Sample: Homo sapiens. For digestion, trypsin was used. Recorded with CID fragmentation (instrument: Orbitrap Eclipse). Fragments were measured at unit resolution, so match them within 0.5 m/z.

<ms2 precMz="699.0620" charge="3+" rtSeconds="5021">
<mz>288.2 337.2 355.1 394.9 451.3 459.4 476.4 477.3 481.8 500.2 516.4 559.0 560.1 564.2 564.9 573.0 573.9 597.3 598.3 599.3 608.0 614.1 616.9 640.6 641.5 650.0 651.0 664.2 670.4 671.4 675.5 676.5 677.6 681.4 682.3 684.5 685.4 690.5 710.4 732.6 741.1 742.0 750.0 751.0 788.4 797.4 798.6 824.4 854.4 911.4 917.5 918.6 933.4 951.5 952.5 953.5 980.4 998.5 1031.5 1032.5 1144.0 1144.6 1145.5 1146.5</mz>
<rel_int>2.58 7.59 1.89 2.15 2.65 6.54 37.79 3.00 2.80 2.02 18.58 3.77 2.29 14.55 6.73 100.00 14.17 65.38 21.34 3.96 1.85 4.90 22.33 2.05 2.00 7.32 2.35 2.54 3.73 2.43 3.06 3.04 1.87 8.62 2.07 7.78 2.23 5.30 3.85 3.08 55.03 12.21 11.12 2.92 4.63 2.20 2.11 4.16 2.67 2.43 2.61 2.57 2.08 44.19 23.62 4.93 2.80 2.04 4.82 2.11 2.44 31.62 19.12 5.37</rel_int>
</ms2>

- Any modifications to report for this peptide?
  Yes. Modification entry: a TMTpro tag on the N-terminus.

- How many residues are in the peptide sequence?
  16 amino acid residues.

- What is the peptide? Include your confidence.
  (+304.21)-IQELENLPGSLPPDLR [0.99]

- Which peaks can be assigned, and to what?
  y2 288.2, y4 500.2, y5 597.3, y6 710.4, y7 797.4, y8 854.4, y9 951.5, y9++ 476.4, b3 675.5, b4 788.4, b5 917.5, b6 1031.5, b6++ 516.4, b7 1144.6, b7++ 573.0, b9++ 650.0, b11++ 750.0, b11-H2O++ 741.1, y5 M+1 598.3, y9 M+1 952.5, b6 M+1 1032.5, b7 M+1 1145.5

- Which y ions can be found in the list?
  y2, y4, y5, y6, y7, y8 and y9.

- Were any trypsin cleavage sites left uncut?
  No missed cleavages.